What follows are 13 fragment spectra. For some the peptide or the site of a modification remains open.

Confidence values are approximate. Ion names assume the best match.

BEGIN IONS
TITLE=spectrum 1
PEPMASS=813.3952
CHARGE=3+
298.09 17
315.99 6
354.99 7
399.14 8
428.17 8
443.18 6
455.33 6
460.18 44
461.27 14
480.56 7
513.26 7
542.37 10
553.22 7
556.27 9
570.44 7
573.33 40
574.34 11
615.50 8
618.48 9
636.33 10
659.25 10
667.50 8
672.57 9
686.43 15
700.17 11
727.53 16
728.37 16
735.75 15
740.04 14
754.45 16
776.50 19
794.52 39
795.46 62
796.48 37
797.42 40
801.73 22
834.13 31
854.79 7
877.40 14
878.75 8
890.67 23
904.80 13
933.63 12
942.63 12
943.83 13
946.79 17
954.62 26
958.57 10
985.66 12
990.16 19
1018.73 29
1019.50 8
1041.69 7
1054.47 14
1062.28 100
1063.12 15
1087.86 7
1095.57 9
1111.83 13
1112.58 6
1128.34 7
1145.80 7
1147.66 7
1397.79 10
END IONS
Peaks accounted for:
- 460.18: y4
- 573.33: y5
- 686.43: y6
- 942.63: y8
- 1041.69: y9
- 727.53: y12(2+)
- 834.13: y14(2+)
- 890.67: y15(2+)
- 954.62: y16(2+)
- 1062.28: y18(2+)
- 1111.83: y19(2+)
- 315.99: b3
- 659.25: b6
- 985.66: b9
- 1397.79: b12
- 933.63: b16(2+)
- 990.16: b17(2+)
- 443.18: y4-NH3
- 556.27: y5-NH3
- 797.42: y7-NH3
- 298.09: b3-H2O
- 513.26: b5-H2O
- 754.45: b7-H2O
- 740.04: b13-H2O(2+)
- 1018.73: y17(2+) or b18(2+)
- 461.27: y4 iso1
- 574.34: y5 iso1
Candidate: DTVSQQINVTC[Carbamidomethyl]EVQQLLGNNR plus a sodium ion in place of a proton (+21.982 Da), site not determined
Confidence in the match: high, 90%

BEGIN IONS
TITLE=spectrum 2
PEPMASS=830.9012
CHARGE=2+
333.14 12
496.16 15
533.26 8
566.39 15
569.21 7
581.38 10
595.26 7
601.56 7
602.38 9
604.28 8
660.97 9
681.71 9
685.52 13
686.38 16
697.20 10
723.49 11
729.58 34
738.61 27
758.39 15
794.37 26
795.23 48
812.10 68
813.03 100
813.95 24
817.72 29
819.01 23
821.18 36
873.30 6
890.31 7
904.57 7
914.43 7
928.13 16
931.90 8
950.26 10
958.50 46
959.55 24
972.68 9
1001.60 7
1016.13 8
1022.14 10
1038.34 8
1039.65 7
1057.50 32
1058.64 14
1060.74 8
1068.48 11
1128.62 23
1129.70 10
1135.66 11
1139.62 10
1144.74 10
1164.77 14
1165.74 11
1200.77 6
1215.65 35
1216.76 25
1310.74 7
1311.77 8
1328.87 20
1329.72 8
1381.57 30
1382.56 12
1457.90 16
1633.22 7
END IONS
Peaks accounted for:
- 566.39: y5
- 729.58: y6
- 958.50: y8
- 1057.50: y9
- 1128.62: y10
- 1215.65: y11
- 1328.87: y12
- 738.61: y13(2+)
- 333.14: b3
- 533.26: b5
- 604.28: b6
- 817.72: b8
- 1457.90: b13
- 1039.65: y9-H2O
- 1311.77: y12-NH3
- 685.52: b7-H2O
- 686.38: b7-NH3
- 914.43: b9-H2O
- 904.57: a9
- 959.55: y8 iso1
- 1058.64: y9 iso1
- 1129.70: y10 iso1
- 1216.76: y11 iso1
- 1329.72: y12 iso1
Candidate: NAFLSAVNS[Formyl]YSQFGK
Confidence in the match: high, 85%
Next best: other, very low, 15%
Mass error: -0.9 ppm

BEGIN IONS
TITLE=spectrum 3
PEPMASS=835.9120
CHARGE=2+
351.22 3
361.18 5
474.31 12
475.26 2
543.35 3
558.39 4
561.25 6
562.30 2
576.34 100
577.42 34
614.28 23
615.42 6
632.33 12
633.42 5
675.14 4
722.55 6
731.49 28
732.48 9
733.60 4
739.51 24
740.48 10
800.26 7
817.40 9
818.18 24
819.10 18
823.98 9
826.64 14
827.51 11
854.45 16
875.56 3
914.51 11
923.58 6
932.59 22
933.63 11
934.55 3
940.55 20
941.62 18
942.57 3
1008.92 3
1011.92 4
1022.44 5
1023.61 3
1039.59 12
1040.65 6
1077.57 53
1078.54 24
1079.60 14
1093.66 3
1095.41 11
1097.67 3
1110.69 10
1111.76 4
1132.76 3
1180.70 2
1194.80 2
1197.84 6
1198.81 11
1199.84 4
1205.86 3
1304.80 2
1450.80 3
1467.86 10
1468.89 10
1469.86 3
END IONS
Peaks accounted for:
- 351.22: y3
- 576.34: y5
- 739.51: y6
- 826.64: y7
- 940.55: y8
- 1039.59: y9
- 1110.69: y10
- 1197.84: y11
- 361.18: b3
- 474.31: b4
- 561.25: b5
- 632.33: b6
- 731.49: b7
- 932.59: b9
- 1095.41: b10
- 1467.86: b13
- 558.39: y5-H2O
- 722.55: y6-NH3
- 923.58: y8-NH3
- 1022.44: y9-NH3
- 1093.66: y10-NH3
- 1180.70: y11-NH3
- 543.35: b5-H2O
- 614.28: b6-H2O
- 914.51: b9-H2O
- 1077.57: b10-H2O
- 1450.80: b13-NH3
- 475.26: b4 iso1
- 562.30: b5 iso1
- 577.42: y5 iso1
- 633.42: b6 iso1
- 732.48: b7 iso1
- 740.48: y6 iso1
- 933.63: b9 iso1
- 1023.61: y9-NH3 iso1
- 1040.65: y9 iso1
- 1111.76: y10 iso1
- 1468.89: b13 iso1
Candidate: [Formyl]-NAFLSAVNSYPQFGK
Confidence in the match: high, 90%
Mass error: -0.3 ppm

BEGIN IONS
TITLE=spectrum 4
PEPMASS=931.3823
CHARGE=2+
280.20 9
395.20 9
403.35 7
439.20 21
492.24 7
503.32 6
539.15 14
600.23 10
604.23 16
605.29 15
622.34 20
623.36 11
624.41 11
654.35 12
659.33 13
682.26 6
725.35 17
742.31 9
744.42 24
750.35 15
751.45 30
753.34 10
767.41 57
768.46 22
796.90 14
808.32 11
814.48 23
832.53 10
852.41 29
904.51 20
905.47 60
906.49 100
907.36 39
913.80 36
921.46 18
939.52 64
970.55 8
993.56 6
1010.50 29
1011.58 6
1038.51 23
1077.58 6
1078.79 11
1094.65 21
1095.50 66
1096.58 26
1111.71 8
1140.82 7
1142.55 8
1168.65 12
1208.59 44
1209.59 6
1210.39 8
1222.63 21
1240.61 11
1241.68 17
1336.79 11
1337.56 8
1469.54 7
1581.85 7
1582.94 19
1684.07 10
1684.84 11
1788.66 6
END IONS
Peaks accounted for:
- 280.20: y2
- 622.34: y5
- 751.45: y6
- 852.41: y7
- 939.52: y8
- 1038.51: y9
- 1095.50: y10
- 1208.59: y11
- 1336.79: y12
- 439.20: b3
- 654.35: b5
- 767.41: b6
- 1010.50: b9
- 1111.71: b10
- 1240.61: b11
- 1469.54: b13
- 604.23: y5-H2O
- 921.46: y8-H2O
- 1077.58: y10-H2O
- 750.35: b6-NH3
- 905.47: b8-H2O
- 906.49: b8-NH3
- 993.56: b9-NH3
- 1222.63: b11-H2O
- 623.36: y5 iso1
- 768.46: b6 iso1
- 907.36: b8-NH3 iso1
- 1011.58: b9 iso1
- 1096.58: y10 iso1
- 1209.59: y11 iso1
Candidate: DYC[Carbamidomethyl]SQLGVSTENN[Deamidated]LTC[Carbamidomethyl]
Confidence in the match: moderate, 65%
Next best: DYC[Carbamidomethyl]SQLGVSTEN[Deamidated]NLTC[Carbamidomethyl], very low, 35%
Localization is not certain.

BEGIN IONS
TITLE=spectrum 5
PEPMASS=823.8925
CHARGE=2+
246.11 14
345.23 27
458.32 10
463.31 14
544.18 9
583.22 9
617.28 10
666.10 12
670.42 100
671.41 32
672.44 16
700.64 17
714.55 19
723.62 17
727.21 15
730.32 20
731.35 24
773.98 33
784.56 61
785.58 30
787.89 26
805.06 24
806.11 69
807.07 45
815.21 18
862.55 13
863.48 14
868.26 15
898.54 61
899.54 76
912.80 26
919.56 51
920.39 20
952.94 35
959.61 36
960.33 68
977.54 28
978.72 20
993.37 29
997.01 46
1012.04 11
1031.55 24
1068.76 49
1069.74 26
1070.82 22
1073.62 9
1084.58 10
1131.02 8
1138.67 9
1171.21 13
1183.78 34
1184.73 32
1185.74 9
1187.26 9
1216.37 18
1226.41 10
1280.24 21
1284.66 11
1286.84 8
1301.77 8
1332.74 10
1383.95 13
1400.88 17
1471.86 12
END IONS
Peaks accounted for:
- 345.23: y3
- 458.32: y4
- 670.42: y6
- 784.56: y7
- 899.54: y8
- 1184.73: y11
- 723.62: y13(2+)
- 463.31: b4
- 863.48: b8
- 977.54: b9
- 617.28: b6-H2O
- 731.35: b7-NH3
- 1284.66: b12-H2O
- 815.21: parent-H2O(2+)
- 671.41: y6 iso1
- 785.58: y7 iso1
- 978.72: b9 iso1
- 1185.74: y11 iso1
Candidate: SNNFDGLN[Deamidated]NPDIVAR
Confidence in the match: moderate, 70%
Next best: SNNFDGLNN[Deamidated]PDIVAR, very low, 20%; SNN[Deamidated]FDGLNNPDIVAR, very low, 5%
Localization is not certain.

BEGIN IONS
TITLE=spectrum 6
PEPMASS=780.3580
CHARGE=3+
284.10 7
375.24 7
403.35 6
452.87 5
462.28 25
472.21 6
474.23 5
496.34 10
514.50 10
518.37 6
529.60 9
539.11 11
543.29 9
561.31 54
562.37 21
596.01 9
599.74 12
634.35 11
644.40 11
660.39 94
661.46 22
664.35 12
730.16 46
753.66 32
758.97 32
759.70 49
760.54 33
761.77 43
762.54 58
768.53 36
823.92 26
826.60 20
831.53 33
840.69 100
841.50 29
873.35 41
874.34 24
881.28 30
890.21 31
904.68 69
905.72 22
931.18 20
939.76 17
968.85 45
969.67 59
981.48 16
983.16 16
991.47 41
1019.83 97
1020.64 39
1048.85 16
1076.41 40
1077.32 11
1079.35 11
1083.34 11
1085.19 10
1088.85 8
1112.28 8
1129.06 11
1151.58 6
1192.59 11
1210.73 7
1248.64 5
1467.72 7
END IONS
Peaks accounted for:
- 375.24: y3
- 462.28: y4
- 561.31: y5
- 660.39: y6
- 759.70: y7
- 873.35: y8
- 1210.73: y11
- 730.16: y13(2+)
- 904.68: y16(2+)
- 968.85: y17(2+)
- 1019.83: y18(2+)
- 1076.41: y19(2+)
- 403.35: b4
- 881.28: b8
- 840.69: b15(2+)
- 890.21: b16(2+)
- 939.76: b17(2+)
- 983.16: b18(2+)
- 1083.34: b20(2+)
- 543.29: y5-H2O
- 1192.59: y11-H2O
- 284.10: b3-H2O
- 599.74: b11-H2O(2+)
- 831.53: b15-H2O(2+)
- 661.46: y6 iso1
- 874.34: y8 iso1
Candidate: TSLTEDFSPESSYNVVVSAER with a sodium ion in place of a proton (+21.982 Da) (unlocalised)
Confidence in the match: high, 90%

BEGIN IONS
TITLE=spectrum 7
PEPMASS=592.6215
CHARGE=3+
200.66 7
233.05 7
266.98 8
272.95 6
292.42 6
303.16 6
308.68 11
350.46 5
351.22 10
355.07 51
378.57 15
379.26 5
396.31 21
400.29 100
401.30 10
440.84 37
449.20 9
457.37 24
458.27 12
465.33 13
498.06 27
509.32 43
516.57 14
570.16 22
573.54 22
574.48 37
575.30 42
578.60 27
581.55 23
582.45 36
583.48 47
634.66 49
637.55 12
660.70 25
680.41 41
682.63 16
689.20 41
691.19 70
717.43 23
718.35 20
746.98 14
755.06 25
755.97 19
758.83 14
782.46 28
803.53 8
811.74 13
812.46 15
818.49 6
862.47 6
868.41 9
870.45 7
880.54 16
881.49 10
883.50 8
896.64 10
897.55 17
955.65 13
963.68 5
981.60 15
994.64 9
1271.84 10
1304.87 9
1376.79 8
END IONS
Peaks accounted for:
- 303.16: y3
- 400.29: y4
- 200.66: y4(2+)
- 457.37: y5
- 717.43: y7
- 880.54: y8
- 440.84: y8(2+)
- 994.64: y9
- 498.06: y9(2+)
- 634.66: y11(2+)
- 691.19: y12(2+)
- 755.06: y13(2+)
- 811.74: y14(2+)
- 396.31: b4
- 509.32: b5
- 782.46: b7
- 896.64: b8
- 449.20: b8(2+)
- 660.70: b11(2+)
- 1376.79: b12
- 689.20: b12(2+)
- 862.47: y8-H2O
- 379.26: b4-NH3
- 401.30: y4 iso1
- 881.49: y8 iso1
Candidate: GPLQLSWNYN[Ammonia-loss]YGPAGR
Confidence in the match: very low, 30%
Next best: GPIQLSWNYN[Ammonia-loss]YGPAGR, very low, 30%; GPLQLSWN[Ammonia-loss]YNYGPAGR, very low, 10%; other, very low, 30%

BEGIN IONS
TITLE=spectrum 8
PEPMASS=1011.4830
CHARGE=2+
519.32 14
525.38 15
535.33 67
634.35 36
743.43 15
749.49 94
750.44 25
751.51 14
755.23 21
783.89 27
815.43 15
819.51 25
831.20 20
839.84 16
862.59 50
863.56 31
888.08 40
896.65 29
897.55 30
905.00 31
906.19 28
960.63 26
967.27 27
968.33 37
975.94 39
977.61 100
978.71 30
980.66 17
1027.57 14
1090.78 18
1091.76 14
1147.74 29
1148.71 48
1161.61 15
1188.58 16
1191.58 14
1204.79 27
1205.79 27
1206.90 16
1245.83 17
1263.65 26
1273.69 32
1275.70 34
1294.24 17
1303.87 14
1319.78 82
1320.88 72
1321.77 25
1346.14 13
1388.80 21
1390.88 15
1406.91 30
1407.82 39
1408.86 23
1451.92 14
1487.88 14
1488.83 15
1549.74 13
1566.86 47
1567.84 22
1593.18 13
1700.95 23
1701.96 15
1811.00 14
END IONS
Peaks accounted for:
- 535.33: y4
- 634.35: y5
- 749.49: y6
- 862.59: y7
- 977.61: y8
- 1090.78: y9
- 1147.74: y10
- 1204.79: y11
- 1319.78: y12
- 1406.91: y13
- 1566.86: y14
- 783.89: y14(2+)
- 1273.69: b12
- 1487.88: b14
- 1700.95: b16
- 960.63: y8-NH3
- 896.65: y16-H2O(2+)
- 1027.57: b10-H2O
- 1388.80: b13 or y13-H2O
- 750.44: y6 iso1
- 863.56: y7 iso1
- 978.71: y8 iso1
- 1091.76: y9 iso1
- 1320.88: y12 iso1
- 1488.83: b14 iso1
- 1567.84: y14 iso1
- 1701.96: b16 iso1
Candidate: IVDQC[Carbamidomethyl]SN[Deamidated]GGLDLDVNVFR
Confidence in the match: moderate, 75%
Next best: other, very low, 25%

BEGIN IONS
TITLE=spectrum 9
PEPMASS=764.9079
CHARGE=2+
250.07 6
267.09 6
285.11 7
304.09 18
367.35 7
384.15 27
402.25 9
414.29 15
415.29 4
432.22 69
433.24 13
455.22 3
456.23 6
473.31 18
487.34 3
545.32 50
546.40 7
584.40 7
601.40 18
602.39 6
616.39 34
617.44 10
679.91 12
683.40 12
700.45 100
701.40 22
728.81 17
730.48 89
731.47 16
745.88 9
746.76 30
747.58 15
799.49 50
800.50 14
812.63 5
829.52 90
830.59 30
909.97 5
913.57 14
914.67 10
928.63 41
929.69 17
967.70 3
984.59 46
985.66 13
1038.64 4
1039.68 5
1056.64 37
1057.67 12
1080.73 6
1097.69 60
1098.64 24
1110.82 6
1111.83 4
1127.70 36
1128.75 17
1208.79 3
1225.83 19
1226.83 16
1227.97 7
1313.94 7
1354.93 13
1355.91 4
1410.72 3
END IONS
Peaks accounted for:
- 304.09: y2
- 432.22: y3
- 545.32: y4
- 616.39: y5
- 730.48: y6
- 829.52: y7
- 928.63: y8
- 1056.64: y9
- 1127.70: y10
- 402.25: b4
- 473.31: b5
- 601.40: b6
- 700.45: b7
- 799.49: b8
- 913.57: b9
- 984.59: b10
- 1097.69: b11
- 1225.83: b12
- 414.29: y3-H2O
- 812.63: y7-NH3
- 1038.64: y9-H2O
- 1039.68: y9-NH3
- 285.11: b3-H2O
- 384.15: b4-H2O
- 455.22: b5-H2O
- 584.40: b6-NH3
- 683.40: b7-NH3
- 967.70: b10-NH3
- 1080.73: b11-NH3
- 433.24: y3 iso1
- 546.40: y4 iso1
- 602.39: b6 iso1
- 617.44: y5 iso1
- 701.40: b7 iso1
- 731.47: y6 iso1
- 800.50: b8 iso1
- 830.59: y7 iso1
- 914.67: b9 iso1
- 929.69: y8 iso1
- 985.66: b10 iso1
- 1057.67: y9 iso1
- 1098.64: b11 iso1
- 1128.75: y10 iso1
Candidate: [Carbamidomethyl]-ASSVAQVVNALQER
Confidence in the match: moderate, 70%
Next best: other, very low, 30%

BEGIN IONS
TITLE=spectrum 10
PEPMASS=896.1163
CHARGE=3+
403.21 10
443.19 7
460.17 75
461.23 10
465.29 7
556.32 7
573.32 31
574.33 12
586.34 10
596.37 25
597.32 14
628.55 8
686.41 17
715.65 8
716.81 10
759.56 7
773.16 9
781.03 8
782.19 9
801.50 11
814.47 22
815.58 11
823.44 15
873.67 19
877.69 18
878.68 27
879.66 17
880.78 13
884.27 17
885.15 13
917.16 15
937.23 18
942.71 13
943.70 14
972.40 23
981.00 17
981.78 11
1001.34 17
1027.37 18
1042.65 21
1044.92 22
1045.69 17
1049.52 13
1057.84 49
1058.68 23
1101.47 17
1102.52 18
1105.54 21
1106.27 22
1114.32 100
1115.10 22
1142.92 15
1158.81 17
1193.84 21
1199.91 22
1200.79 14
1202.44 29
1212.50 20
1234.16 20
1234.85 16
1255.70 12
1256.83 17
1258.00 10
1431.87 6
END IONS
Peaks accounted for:
- 403.21: y3
- 460.17: y4
- 573.32: y5
- 686.41: y6
- 814.47: y7
- 942.71: y8
- 1431.87: y12
- 716.81: y12(2+)
- 943.70: y16(2+)
- 586.34: b5
- 801.50: b7
- 465.29: b8(2+)
- 1255.70: b11
- 628.55: b11(2+)
- 937.23: b16(2+)
- 1001.34: b17(2+)
- 1057.84: b18(2+)
- 1114.32: b19(2+)
- 1256.83: b22(2+)
- 443.19: y4-NH3
- 556.32: y5-NH3
- 1199.91: b21(2+) or y21-H2O(2+)
- 461.23: y4 iso1
- 574.33: y5 iso1
- 815.58: y7 iso1
Candidate: [Carbamidomethyl]-GRDTVSQQINVTC[Carbamidomethyl]EVQQLLGNNR
Confidence in the match: low, 45%
Next best: GRD[Carbamidomethyl]TVSQQINVTC[Carbamidomethyl]EVQQLLGNNR, very low, 20%; other, very low, 35%
Localization is not certain.

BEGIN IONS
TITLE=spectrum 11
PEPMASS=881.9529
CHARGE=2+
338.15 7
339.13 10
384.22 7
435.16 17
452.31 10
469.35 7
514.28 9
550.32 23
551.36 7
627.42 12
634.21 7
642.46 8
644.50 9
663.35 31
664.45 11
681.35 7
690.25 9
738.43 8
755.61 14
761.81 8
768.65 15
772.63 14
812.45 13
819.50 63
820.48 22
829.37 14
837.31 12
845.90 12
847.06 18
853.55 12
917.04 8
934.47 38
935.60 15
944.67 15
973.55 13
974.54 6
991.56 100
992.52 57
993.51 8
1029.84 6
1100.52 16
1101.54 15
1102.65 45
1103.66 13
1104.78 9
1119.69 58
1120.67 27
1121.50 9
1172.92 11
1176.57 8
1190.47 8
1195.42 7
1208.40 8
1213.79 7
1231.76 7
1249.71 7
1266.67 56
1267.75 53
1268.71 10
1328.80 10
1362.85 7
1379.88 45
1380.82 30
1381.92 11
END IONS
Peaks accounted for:
- 435.16: y5
- 550.32: y6
- 663.35: y7
- 819.50: y9
- 934.47: y10
- 991.56: y11
- 1119.69: y12
- 1266.67: y13
- 634.21: y13(2+)
- 1379.88: y14
- 768.65: y16(2+)
- 384.22: b4
- 644.50: b6
- 772.63: b7
- 829.37: b8
- 944.67: b9
- 1100.52: b11
- 1213.79: b12
- 1328.80: b13
- 1249.71: y13-NH3
- 1362.85: y14-NH3
- 681.35: y14-H2O(2+)
- 627.42: b6-NH3
- 755.61: b7-NH3
- 812.45: b8-NH3
- 469.35: a5
- 973.55: y11-H2O or a10
- 551.36: y6 iso1
- 664.45: y7 iso1
- 820.48: y9 iso1
- 935.60: y10 iso1
- 992.52: y11 iso1
- 1120.67: y12 iso1
- 1267.75: y13 iso1
- 1380.82: y14 iso1
Candidate: LNGVLFQGN[Deamidated]GVIDGSGSK
Confidence in the match: very high, 98%
Mass error: +0.9 ppm

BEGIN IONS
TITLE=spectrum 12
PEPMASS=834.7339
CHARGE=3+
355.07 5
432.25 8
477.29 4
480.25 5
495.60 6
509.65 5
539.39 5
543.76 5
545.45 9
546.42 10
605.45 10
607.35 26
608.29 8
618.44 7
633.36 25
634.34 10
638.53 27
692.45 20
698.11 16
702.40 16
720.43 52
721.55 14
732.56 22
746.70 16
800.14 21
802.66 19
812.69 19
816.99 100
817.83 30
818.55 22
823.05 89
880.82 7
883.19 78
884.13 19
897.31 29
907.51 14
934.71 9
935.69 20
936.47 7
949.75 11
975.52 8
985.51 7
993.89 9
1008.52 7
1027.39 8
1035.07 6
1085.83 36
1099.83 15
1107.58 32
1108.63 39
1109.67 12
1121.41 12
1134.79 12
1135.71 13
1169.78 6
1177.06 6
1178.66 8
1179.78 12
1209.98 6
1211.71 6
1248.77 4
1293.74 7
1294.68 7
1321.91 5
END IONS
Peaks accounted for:
- 432.25: y4
- 546.42: y5
- 633.36: y6
- 720.43: y7
- 1108.63: y11
- 605.45: y12(2+)
- 1134.79: y23(2+)
- 607.35: b6
- 907.51: b9
- 1008.52: b10
- 1107.58: b11
- 1293.74: b13
- 698.11: b14(2+)
- 935.69: b19(2+)
- 1085.83: b22(2+)
- 1121.41: b23(2+)
- 702.40: y7-H2O
- 638.53: b13-H2O(2+)
- 732.56: b15-H2O(2+)
- 883.19: b18-H2O(2+)
- 608.29: b6 iso1
- 634.34: y6 iso1
- 721.55: y7 iso1
- 1109.67: y11 iso1
Candidate: M[Oxidation]SGDLSSNVTVSVTSSTISSNVAS[Formyl]K
Confidence in the match: moderate, 80%
Next best: other, very low, 20%

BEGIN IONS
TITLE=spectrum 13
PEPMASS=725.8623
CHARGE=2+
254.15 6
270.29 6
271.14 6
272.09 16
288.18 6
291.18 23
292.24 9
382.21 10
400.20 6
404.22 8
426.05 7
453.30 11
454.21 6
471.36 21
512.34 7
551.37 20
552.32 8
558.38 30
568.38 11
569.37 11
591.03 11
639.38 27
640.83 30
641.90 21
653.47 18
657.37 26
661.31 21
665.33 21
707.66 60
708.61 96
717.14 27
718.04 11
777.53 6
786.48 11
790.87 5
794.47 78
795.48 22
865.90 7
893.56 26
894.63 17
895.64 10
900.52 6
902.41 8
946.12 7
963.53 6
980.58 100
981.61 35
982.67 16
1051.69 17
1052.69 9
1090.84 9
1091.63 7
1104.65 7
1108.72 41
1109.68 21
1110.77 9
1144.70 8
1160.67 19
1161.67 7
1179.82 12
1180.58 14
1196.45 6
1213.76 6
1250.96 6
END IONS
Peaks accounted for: nothing assigned
Candidate: not identified

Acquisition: The sample derives from Populus tremula x Populus alba. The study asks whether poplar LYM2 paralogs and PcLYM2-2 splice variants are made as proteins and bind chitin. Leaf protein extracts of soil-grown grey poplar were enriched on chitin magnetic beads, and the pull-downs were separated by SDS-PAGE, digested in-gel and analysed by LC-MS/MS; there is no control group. Protein cleavage by trypsin. The peptides were measured on LTQ Orbitrap Velos. MS2 resolution: low (0.5 m/z tolerance).